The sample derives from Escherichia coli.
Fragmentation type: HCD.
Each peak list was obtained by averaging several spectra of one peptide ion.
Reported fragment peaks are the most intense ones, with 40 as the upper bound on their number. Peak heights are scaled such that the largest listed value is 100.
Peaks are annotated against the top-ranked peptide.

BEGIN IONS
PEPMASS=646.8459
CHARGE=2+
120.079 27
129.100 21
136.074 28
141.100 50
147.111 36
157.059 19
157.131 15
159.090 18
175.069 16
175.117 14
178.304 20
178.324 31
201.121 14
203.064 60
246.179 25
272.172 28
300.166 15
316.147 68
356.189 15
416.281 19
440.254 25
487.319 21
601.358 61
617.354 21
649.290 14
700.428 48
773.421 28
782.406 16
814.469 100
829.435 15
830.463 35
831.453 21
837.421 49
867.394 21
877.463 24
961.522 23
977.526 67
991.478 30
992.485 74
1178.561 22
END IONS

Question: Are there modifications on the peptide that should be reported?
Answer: Yes. Modification(s): oxidation on F4.

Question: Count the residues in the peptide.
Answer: Its length is 12 residues.

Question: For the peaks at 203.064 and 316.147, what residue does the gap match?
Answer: That is a gap of 113.083, so it matches leucine or isoleucine (L/I) (residue mass 113.084).

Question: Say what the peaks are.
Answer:
147.111,y1 +K
246.179,y2 +V
416.281,y4 +GI
487.319,y5 +A
601.358,y6 +N
700.428,y7 +V
814.469,y8 +N
977.526,y9 +F[+15.9949]
203.064,b2 +SD
316.147,b3 +L
129.100,y1-H2O
175.069,a2
356.189,int NAGI
120.079,F immonium

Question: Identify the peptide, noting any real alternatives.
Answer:
* SDLF[+15.9949]NVNAGIVK (0.99)

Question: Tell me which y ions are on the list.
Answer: y1, y2, y4, y5, y6, y7, y8 and y9.

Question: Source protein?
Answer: Malate dehydrogenase (mdh, P61889), residues 88 to 99.

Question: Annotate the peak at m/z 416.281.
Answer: The peak at m/z 416.281 is y4: the last 4 residues (GIVK), charge 1+.

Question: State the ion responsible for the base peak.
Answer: For m/z 814.469, the assignment is y8: the last 8 residues (NVNAGIVK), charge 1+.